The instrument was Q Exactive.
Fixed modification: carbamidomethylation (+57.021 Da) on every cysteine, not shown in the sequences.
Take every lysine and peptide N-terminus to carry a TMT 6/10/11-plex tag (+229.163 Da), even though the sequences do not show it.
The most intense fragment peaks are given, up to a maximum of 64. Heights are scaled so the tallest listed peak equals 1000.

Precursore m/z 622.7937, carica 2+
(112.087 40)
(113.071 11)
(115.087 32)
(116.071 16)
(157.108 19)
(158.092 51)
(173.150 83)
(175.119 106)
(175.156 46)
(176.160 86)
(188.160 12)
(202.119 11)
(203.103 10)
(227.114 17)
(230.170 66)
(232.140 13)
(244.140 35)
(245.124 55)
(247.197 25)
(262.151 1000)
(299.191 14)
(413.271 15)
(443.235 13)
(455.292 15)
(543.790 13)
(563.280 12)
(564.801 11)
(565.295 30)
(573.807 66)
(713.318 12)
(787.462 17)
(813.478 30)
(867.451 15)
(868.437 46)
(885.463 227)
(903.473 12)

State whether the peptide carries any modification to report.
Yes, it has phosphorylation on S1.

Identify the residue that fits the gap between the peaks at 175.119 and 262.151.
The gap is 87.032, which matches serine (S), residue mass 87.032.

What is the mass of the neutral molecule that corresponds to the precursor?
Using (m/z − 1.00728) × 2, the mass is 1243.573 Da.

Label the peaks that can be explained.
mz,ion
175.119,y1
262.151,y2
563.280,y5
868.437,b5
157.108,y1-H2O
158.092,y1-NH3
244.140,y2-H2O
245.124,y2-NH3
455.292,b2-H3PO4
885.463,b6-H3PO4
443.235,b6-H3PO4++
573.807,precursor-H3PO4++
112.087,Imm-R-NH3
230.170,whole tag

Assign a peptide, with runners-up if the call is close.
S(ph)RESVDSR
P(correct): 95%
Other possibilities: none

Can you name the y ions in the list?
y1, y2 and y5.